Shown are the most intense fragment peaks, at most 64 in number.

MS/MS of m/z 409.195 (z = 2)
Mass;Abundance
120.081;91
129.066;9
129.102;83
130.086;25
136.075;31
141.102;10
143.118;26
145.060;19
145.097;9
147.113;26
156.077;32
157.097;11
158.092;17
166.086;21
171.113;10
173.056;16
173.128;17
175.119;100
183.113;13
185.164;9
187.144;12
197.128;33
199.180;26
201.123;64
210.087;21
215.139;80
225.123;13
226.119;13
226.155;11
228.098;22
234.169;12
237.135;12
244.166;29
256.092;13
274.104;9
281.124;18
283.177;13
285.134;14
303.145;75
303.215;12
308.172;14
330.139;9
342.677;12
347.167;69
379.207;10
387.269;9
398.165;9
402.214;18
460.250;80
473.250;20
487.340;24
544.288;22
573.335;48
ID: DGTAAVHF
Estimated probability: 0.99
PTMs: none | Molecular formula: C36H52N10O12 | Intensity explained: 26% | Backbone bonds with an ion: 6 of 7 | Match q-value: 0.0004 | From protein: Carnitine O-palmitoyltransferase 2, mitochondrial (Cpt2, P52825) | Protein positions: 363-370 | Taxon: Mus musculus
Annotation:
ion	m/z
immonium F	120.081
a2	145.060
y1	166.086
b2	173.056
b3-H2O	256.092
b3	274.104
y2-H2O	285.134
y2	303.145
AVH internal	308.172
y7-H2O^2+	342.677
AAVH internal	379.207
b5-H2O	398.165
y3	402.214
y4	473.250
y5	544.288

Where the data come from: Biological source: Mus musculus. Conditions of this sample: material: kidney mitochondrial membranes; genotype: Ndufs4 knockout (-/-); health: Leigh syndrome model; time: age 4-5 weeks. Digestion protease: trypsin. How were the spectra acquired? On Q Exactive HF, using HCD.